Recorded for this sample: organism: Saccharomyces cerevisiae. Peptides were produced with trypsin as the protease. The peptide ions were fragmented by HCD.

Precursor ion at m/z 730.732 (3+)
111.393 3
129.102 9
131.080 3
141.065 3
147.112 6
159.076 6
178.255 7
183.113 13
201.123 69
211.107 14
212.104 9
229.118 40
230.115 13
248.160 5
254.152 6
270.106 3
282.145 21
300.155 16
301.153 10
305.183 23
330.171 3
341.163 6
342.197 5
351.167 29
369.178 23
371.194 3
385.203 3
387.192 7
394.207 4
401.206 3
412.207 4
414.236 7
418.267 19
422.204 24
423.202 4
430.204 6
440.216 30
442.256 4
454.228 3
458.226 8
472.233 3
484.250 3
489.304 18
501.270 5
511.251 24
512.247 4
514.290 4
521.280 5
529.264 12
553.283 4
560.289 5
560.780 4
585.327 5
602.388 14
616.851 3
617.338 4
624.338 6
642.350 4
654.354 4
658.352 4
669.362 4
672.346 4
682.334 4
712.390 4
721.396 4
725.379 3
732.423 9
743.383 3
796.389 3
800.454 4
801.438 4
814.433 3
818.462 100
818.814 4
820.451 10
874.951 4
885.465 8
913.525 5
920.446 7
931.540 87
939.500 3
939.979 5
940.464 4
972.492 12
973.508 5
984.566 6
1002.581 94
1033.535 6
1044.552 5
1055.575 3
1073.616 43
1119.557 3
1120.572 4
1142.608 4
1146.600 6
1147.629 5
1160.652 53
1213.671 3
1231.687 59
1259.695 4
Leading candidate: ALKEFEGGVIIITHSAEFTK (confidence 0.90)
Formula: C101H160N24O30 | Monoisotopic mass: 2189.1732 Da | Bonds covered: 10 of 19 | Precursor neutral mass: 2189.174 Da
Ions assigned: 129.102: y1-H2O, 920.446: y8, 1146.600: y10, 1033.535: y9, 147.112: y1, 248.160: y2, 1044.552: b10, 1259.695: y11, 682.334: y6, 874.951: y16++, 801.438: y15++, 939.500: y17++
Likely also present: EVASAALSELALGTK [z=2] - 229.118: b2, 300.155: b3, 305.183: y3, 418.267: y4, 458.226: b5, 489.304: y5, 602.388: y6, 818.462: y8, 931.540: y9, 1002.581: y10, 1073.616: y11, 1160.652: y12, 1231.687: y13